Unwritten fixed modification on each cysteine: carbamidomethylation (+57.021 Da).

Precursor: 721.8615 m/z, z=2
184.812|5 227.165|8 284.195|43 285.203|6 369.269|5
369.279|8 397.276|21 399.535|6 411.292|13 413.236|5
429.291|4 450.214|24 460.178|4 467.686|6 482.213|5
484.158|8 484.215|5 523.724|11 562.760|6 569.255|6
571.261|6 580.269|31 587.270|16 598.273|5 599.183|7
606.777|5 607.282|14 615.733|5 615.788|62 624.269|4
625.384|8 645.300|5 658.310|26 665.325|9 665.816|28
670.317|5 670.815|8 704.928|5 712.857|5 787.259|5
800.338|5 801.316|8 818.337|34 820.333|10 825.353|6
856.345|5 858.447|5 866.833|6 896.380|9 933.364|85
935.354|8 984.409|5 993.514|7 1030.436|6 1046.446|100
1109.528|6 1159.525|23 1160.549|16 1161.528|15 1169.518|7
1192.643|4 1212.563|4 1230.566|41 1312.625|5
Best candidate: LVALLDCAHDSTK
Chance of being right: 0.99
Alternative assignments: none in contention
Elemental formula: C61H103N17O21S | Mass error: -10.4 ppm | Neutral mass: 1441.708 Da
Peak annotations:
450.21,y4
587.27,y5
658.31,y6
818.34,y7
933.36,y8
1046.45,y9
523.72,y9++
1159.53,y10
580.27,y10++
1230.57,y11
615.79,y11++
665.33,y12++
284.20,b3
397.28,b4
625.38,b6
993.51,b9
569.26,y5-H2O
800.34,y7-H2O
801.32,y7-NH3
571.26,y10-H2O++
1212.56,y11-H2O
606.78,y11-H2O++
607.28,y11-NH3++
1312.63,y12-NH3
712.86,prec-H2O++
413.24,int. ALLD
460.18,int. LDCA
484.16,int. DCAH

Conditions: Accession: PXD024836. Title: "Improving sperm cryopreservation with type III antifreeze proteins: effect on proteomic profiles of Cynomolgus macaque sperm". Conditions of this sample: organism: Macaca fascicularis; material: sperm. Digestion of the proteins employed trypsin. Source instrument: timsTOF Pro.